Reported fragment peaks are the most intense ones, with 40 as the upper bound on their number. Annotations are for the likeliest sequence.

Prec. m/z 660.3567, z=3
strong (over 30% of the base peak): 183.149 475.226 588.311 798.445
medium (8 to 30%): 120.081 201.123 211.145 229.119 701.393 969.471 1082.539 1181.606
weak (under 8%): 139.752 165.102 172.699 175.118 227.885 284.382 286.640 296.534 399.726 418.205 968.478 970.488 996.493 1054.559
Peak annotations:
175.12: y1+ +R
418.21: y4+ +GGE
475.23: y5+ +G
588.31: y6+ +I
701.39: y7+ +I
798.45: y8+ +P
399.73: y8++
969.47: b9+
1082.54: b10+ +I
1181.61: b11+ +V
1054.56: a10+
183.15: internal PI-CO
211.15: internal PI
120.08: Imm-F
Best hit: DLFQAGLTTIVPIIGGGER with a sodium ion in place of a proton (+21.982 Da) (unlocalised)
P(correct): 40%
Other candidates: other (60%)

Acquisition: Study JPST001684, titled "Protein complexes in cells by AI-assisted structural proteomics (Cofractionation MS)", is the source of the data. The sample was taken from Bacillus subtilis subsp. subtilis str. 168. Sample details: strain: 168. Protease for the digest: trypsin. The instrument used was Q Exactive.